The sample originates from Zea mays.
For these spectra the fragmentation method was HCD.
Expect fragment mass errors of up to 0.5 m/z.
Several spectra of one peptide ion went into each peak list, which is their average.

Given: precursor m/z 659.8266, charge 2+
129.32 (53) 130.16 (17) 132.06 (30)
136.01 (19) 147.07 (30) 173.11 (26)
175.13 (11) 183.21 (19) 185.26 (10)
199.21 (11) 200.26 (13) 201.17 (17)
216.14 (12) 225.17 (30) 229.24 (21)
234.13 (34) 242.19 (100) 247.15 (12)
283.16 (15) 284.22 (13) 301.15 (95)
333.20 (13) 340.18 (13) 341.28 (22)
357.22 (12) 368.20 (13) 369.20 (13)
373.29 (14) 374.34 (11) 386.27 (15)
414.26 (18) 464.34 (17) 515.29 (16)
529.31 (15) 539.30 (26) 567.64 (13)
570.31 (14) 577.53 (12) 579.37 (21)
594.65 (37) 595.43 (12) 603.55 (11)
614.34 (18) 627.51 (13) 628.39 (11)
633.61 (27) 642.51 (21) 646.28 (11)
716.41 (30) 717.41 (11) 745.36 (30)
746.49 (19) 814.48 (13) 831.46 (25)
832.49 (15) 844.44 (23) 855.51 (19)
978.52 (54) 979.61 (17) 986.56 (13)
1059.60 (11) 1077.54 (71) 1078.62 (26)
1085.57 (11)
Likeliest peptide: LQVFDHDMVSK
How sure: 99%
Elemental formula: C58H91N15O18S | Theoretical neutral mass: 1317.6387 Da | Explained intensity: 43% | Residues the ladder does not order: L1-Q2
Fragment matches:
y1 147.07
b2-NH3 225.17
y2 234.13
b2 242.19
y3 333.20
b3 341.28
y4 464.34
y9²⁺ 539.30
y5 579.37
y10²⁺ or b5 603.55
y6 716.41
y6 isotope 717.41
y7 831.46
y7 isotope 832.49
b7 855.51
y8 978.52
y8 isotope 979.61
b8 986.56
y9-H2O 1059.60
y9 1077.54
y9 isotope 1078.62
b9 1085.57